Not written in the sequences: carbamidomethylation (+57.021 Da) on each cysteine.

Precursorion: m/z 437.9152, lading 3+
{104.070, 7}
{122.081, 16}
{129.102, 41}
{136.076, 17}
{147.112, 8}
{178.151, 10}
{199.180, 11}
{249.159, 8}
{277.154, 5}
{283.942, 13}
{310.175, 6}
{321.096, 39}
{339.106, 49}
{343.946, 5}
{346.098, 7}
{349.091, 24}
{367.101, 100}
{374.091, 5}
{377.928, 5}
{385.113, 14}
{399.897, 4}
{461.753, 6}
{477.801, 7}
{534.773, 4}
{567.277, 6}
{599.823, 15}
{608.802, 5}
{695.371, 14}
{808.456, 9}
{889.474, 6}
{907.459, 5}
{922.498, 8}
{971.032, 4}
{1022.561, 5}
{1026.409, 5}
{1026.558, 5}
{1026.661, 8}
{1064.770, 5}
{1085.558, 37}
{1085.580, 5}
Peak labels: 129.102 y1-H2O+; 136.076 Imm-Y; 147.112 y1+; 199.180 a2+; 310.175 y2+; 461.753 y7++; 534.773 y8-NH3++; 567.277 y4+; 599.823 y9++; 695.371 y5+; 808.456 y6+; 922.498 y7+; 1085.558 y8+
Top candidate: ILYNIKQEYK
Estimated probability: 0.99
Could also be: none found
Modifications: none
Error: +0.3 ppm
Bond coverage: 8 of 9
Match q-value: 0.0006
Taxon: Homo sapiens
Stretches of unproven order: Q7-E8

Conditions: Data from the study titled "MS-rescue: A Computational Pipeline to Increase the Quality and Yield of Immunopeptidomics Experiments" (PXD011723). Source species: Homo sapiens. Prep note: protease digestion skipped. Note that the instrument was Orbitrap Fusion Lumos.